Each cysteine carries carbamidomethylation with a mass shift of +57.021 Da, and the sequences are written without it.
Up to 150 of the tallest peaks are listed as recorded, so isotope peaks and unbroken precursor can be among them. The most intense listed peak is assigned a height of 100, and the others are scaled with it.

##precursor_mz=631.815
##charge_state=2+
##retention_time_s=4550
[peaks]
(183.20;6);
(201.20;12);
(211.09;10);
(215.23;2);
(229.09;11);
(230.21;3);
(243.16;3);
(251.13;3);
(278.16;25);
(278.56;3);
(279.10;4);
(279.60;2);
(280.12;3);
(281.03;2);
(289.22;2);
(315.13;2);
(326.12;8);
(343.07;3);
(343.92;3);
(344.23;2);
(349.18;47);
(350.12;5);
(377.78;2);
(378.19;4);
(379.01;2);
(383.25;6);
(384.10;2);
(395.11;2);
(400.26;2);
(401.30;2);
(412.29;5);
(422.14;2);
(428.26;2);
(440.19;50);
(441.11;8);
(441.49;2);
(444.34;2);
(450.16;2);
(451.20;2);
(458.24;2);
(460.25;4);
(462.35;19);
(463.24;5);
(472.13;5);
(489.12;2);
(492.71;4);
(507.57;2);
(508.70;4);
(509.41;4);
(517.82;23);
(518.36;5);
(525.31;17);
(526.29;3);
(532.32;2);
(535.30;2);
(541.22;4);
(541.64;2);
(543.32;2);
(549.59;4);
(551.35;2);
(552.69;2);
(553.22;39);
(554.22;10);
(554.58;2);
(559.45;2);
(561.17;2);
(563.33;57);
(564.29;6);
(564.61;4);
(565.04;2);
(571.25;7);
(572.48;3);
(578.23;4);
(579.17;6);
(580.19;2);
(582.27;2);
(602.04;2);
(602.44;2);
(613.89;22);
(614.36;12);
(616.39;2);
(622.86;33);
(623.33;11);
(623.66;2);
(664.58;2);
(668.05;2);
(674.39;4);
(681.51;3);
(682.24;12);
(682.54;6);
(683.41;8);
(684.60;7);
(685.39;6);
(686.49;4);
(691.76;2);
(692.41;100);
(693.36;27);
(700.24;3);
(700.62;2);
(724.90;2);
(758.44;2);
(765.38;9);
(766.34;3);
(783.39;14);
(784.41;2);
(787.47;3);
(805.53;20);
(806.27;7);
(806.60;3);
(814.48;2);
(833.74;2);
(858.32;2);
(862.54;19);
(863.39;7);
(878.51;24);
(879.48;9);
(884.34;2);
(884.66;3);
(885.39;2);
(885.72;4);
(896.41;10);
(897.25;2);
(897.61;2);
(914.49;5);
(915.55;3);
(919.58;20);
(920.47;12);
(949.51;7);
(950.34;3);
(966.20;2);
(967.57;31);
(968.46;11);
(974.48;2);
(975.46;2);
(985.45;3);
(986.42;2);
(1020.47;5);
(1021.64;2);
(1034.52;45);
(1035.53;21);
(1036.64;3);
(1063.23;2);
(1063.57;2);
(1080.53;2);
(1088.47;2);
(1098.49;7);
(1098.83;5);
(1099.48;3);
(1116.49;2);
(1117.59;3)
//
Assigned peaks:
278.16 y2+ +MK
349.18 y3+ +A
462.35 y4+ +L
563.33 y5+ +T
692.41 y6+ +E
805.53 y7+ +L
862.54 y8+ +G
919.58 y9+ +G
1034.52 y10+ +D
517.82 y10++
229.09 b2+ +EV
571.25 b6+
914.49 b9+ +ETL
985.45 b10+ +A
674.39 y6-H2O+
787.47 y7-H2O+
211.09 b2-H2O+
326.12 b3-H2O+
383.25 b4-H2O+
440.19 b5-H2O+
553.22 b6-H2O+
783.39 b8-H2O+
896.41 b9-H2O+
967.57 b10-H2O+
201.20 a2+
622.86 parent-H2O++
350.12 y3+ 13C
384.10 b4-H2O+ 13C
441.11 b5-H2O+ 13C
463.24 y4+ 13C
554.22 b6-H2O+ 13C
564.29 y5+ 13C
693.36 y6+ 13C
784.41 b8-H2O+ 13C
863.39 y8+ 13C
897.25 b9-H2O+ 13C
915.55 b9+ 13C
920.47 y9+ 13C
968.46 b10-H2O+ 13C
986.42 b10+ 13C
1035.53 y10+ 13C
Putative IDs:
1. EVDGGLETLAMK	firm, 99%
PTMs: none; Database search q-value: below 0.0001; Protein match: Electron transfer flavoprotein subunit beta (AB1Y20_001528, A0AB34K805); Species: Prymnesium parvum; Precursor neutral mass: 1261.615 Da; Residues the ladder does not order: E1-V2, M11-K12

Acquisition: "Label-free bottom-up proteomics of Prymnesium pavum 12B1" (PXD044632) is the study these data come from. In terms of species, the sample is from Prymnesium parvum. Sample conditions: strain: 12B1; material: lyophilized cell pellet; extract: tryptic peptides (urea/SDS lysate). Enzyme: trypsin. Setup: Orbitrap Fusion, CID. Fragment masses are of low resolution, good to about 0.5 m/z.